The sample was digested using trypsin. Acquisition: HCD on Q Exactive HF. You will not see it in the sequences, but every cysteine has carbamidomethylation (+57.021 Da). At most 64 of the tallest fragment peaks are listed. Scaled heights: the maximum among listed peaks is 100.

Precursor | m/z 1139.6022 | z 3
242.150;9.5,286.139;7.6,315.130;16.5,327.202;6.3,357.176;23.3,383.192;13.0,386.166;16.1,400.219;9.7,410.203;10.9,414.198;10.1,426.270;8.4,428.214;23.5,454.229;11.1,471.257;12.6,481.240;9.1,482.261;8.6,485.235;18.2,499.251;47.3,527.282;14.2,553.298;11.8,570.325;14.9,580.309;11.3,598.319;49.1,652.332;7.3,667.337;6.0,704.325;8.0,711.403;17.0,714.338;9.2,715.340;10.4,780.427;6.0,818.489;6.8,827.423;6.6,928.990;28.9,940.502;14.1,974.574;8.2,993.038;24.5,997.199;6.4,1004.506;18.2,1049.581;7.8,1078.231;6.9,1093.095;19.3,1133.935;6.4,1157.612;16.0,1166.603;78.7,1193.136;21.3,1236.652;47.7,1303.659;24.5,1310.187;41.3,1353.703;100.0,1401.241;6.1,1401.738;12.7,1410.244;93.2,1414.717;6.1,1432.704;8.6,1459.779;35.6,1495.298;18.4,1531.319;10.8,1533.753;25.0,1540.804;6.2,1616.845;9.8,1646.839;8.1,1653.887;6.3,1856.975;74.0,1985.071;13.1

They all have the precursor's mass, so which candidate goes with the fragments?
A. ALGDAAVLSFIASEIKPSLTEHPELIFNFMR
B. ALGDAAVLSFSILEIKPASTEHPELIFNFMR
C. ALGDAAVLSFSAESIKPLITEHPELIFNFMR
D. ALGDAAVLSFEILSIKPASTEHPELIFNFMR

C. The b and y ion matches total 24 for A, 24 for B, 27 for C and 23 for D.

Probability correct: 0.99
Explained peaks: 1353.703 = y23 2+, 1410.244 = y24 2+, 1166.603 = y9, 1856.975 = y15, 598.319 = b7, 1236.652 = y21 2+, 499.251 = b6, 1310.187 = y22 2+, 1459.779 = y25 2+, 928.990 = y15 2+, 1533.753 = y12, 1303.659 = y10, 428.214 = b5, 357.176 = b4, 1193.136 = y20 2+, 1093.095 = y18 2+, 1495.298 = y26 2+, 711.403 = b8, 315.130 = int GDAA, 1157.612 = y19 2+, 570.325 = a7, 940.502 = y7, 1401.738 = y24-NH3 2+, 471.257 = a6, 580.309 = b7-H2O, 410.203 = b5-H2O, 1616.845 = y29 2+, 400.219 = a5, 242.150 = b3, 714.338 = y5, 481.240 = b6-H2O, 426.270 = int SIKP, 1646.839 = y13, 1049.581 = y17 2+, 286.139 = int LGD, 652.332 = y10 2+, 1078.231 = y29 3+, 827.423 = y6, 1133.935 = prec-NH3 3+, 1414.717 = b15-H2O, 1401.241 = y24-H2O 2+, 780.427 = b9-H2O